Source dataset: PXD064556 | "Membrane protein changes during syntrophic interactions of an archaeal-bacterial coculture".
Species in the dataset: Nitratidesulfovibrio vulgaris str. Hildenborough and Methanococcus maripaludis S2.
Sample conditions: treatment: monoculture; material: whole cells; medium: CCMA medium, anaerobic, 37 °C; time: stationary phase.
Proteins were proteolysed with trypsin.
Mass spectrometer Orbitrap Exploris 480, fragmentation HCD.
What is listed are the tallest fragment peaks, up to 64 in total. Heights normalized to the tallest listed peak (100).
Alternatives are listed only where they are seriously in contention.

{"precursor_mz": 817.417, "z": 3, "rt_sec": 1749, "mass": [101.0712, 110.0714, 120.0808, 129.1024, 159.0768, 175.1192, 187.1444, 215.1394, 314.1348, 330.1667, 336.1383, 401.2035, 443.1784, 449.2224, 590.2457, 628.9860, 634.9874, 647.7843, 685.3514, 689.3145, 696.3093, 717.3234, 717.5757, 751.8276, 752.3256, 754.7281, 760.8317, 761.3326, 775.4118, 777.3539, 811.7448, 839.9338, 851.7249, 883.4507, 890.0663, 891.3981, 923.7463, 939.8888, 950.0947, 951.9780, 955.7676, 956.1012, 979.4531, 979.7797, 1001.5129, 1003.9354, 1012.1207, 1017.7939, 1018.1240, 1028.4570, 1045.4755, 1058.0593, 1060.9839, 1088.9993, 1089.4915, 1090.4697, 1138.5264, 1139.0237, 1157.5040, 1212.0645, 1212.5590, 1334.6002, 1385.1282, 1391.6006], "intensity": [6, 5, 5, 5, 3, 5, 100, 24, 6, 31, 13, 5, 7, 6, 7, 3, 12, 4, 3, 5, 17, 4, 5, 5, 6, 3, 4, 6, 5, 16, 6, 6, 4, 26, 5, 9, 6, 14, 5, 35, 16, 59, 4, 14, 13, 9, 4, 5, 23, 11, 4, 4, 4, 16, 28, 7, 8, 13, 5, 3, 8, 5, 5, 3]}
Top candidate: GMFLVHSETVENPYVATRPFR
Probability: 0.90
Other candidates: -
Molecular formula: C111H168N30O31S
Share of listed intensity explained: 19%
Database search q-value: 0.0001
Protein's organism: Methanococcus maripaludis
Precursor neutral mass: 2449.229 Da
Order not shown by the fragments: G1-M2, T9-F20
Labelled peaks: 175.1192: y1 +R; 775.4118: y13 2+; 839.9338: y14 2+ +E; 883.4507: y15 2+ +S; 951.9780: y16 2+ +H; 1001.5129: y17 2+ +V; 1058.0593: y18 2+ +L; 754.7281: y19 3+ +F; 336.1383: b3 +GMF; 449.2224: b4 +L; 685.3514: b6 +VH; 811.7448: precursor-NH3 3+; 110.0714: immonium H; 120.0808: immonium F
Likely interfering peptide: TLDAPTDEFVGLKGGEDEPHEHNPMMGWR [z=4] - 215.1394: b2; 330.1667: b3; 401.2035: b4; 777.3539: y6; 891.3981: y7; 1028.4570: y8; 1157.5040: y9